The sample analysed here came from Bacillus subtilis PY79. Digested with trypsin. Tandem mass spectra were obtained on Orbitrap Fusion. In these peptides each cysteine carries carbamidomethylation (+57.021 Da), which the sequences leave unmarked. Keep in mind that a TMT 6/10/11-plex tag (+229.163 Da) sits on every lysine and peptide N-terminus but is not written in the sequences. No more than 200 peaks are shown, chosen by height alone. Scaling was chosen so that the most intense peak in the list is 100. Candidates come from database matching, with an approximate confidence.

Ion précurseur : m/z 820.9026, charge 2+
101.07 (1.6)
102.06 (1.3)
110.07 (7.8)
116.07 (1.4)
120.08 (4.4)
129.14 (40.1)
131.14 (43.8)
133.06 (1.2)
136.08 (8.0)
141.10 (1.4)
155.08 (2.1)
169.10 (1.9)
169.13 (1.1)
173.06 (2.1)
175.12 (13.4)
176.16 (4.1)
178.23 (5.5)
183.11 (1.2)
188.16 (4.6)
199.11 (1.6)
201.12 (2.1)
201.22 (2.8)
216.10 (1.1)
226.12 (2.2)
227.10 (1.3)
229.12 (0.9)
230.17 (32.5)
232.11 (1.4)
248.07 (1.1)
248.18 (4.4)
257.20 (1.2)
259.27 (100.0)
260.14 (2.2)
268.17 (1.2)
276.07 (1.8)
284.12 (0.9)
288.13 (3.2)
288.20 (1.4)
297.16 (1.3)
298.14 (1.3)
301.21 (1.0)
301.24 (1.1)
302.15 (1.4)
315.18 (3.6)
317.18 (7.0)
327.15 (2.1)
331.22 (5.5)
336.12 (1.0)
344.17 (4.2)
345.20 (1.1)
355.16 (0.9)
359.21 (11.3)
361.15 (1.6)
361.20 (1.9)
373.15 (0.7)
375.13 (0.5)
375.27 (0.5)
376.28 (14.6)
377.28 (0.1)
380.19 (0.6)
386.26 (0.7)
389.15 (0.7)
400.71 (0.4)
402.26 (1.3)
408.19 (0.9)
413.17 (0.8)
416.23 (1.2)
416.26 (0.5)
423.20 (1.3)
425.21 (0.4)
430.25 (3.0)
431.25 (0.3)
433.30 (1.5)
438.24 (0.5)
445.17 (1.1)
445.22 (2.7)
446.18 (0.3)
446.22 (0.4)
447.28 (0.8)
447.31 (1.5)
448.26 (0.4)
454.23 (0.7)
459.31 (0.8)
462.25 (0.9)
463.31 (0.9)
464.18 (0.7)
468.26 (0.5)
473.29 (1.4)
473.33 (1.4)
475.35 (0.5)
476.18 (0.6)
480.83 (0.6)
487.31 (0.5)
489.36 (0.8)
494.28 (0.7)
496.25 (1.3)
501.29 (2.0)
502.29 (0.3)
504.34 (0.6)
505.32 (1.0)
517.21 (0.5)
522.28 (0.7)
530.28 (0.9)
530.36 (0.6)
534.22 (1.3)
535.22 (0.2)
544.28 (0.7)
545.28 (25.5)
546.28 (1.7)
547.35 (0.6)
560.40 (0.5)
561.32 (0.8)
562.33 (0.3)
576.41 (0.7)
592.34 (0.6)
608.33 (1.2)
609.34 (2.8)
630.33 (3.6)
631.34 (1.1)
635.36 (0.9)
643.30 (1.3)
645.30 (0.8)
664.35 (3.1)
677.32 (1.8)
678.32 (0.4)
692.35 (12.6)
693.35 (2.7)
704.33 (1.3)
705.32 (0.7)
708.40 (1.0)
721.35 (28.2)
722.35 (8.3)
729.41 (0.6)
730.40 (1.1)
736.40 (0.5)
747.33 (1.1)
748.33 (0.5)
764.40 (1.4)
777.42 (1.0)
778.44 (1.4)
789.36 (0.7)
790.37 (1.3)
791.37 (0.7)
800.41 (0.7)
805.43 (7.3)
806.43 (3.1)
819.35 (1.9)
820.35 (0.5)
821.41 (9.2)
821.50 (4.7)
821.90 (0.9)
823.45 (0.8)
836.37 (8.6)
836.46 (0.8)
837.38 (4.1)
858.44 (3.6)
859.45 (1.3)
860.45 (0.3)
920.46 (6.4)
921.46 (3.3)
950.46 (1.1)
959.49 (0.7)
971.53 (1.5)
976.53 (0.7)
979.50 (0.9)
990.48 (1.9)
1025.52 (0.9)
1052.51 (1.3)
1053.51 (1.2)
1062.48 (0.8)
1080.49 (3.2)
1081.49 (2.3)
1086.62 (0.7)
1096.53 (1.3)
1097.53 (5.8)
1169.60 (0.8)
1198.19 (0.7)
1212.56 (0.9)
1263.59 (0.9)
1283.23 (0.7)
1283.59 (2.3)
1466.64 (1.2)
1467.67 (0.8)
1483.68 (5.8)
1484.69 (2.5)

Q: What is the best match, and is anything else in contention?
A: EADFIN[+0.9840]CVTWR 99%

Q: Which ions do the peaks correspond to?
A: 102.06 (imm(E)), 120.08 (imm(F)), 129.14 (reporter), 131.14 (reporter), 175.12 (y1), 230.17 (cleaved tag), 331.22 (a1), 344.17 (y2-17), 359.21 (b1), 361.15 (internal-CVT), 361.20 (y2), 375.13 (internal-N[+0.9840]CV), 389.15 (internal-IN[+0.9840]C), 402.26 (a2), 430.25 (b2), 431.25 (b2 13C), 445.22 (y3-17), 446.22 (y3-17 13C), 462.25 (y3), 476.18 (internal-N[+0.9840]CVT), 545.28 (b3), 546.28 (b3 13C), 561.32 (y4), 664.35 (a4), 692.35 (b4), 693.35 (b4 13C), 721.35 (y5), 722.35 (y5 13C), 805.43 (b5), 806.43 (b5 13C), 836.37 (y6), 837.38 (y6 13C), 920.46 (b6), 921.46 (b6 13C), 1062.48 (b7-18), 1080.49 (b7), 1081.49 (b7 13C), 1096.53 (y8), 1263.59 (b9-17)

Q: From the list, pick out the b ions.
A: b1, b2, b3, b4, b5, b6 and b7.

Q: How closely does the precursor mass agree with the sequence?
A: m/z calculated: 820.9006. Resulting error: +2.4 ppm.

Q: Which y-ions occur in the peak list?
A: y1, y2, y3, y4, y5, y6 and y8.